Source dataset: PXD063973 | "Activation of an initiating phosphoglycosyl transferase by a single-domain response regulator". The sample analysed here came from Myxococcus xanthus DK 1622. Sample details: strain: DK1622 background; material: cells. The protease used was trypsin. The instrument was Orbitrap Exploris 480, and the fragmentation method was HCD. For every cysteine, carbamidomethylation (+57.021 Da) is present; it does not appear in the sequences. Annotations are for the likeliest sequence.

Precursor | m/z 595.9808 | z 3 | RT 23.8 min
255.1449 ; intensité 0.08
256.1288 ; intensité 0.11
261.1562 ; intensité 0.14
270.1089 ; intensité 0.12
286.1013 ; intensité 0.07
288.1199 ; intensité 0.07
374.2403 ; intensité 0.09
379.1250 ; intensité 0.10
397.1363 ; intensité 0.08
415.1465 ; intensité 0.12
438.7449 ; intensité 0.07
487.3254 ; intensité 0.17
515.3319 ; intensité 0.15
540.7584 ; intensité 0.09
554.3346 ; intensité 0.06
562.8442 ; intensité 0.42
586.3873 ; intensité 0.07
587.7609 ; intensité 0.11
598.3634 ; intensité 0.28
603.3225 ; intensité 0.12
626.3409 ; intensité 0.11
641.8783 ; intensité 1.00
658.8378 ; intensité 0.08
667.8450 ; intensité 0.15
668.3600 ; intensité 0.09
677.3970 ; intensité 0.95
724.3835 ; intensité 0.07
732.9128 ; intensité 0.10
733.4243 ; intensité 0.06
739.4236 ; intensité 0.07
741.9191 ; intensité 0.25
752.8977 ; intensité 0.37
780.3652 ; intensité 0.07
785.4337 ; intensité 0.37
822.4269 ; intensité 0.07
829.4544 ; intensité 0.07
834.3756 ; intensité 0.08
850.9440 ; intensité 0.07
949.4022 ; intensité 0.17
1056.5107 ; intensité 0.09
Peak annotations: {"641.8783": "y11^2+", "677.3970": "y12^2+", "562.8442": "y9^2+", "785.4337": "y14^2+", "598.3634": "y10^2+", "741.9191": "y13^2+", "270.1089": "int(SEA-18)", "415.1465": "b4-18", "256.1288": "int(SAP)", "732.9128": "y13-18^2+", "288.1199": "int(SEA)", "286.1013": "b3-18", "554.3346": "y9-17^2+"}
Shortlist:
#1 ESSEASAPLERELLVR (probable)
PTMs: none
Monoisotopic mass: 1784.9268 Da
Share of listed intensity explained: 58%
Bond coverage: 6 of 15
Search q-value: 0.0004
From protein: 2-oxoisovalerate dehydrogenase subunit alpha (MXAN_4564, Q1D3P1)
Taxon: Myxococcus xanthus
Measured neutral mass: 1784.921 Da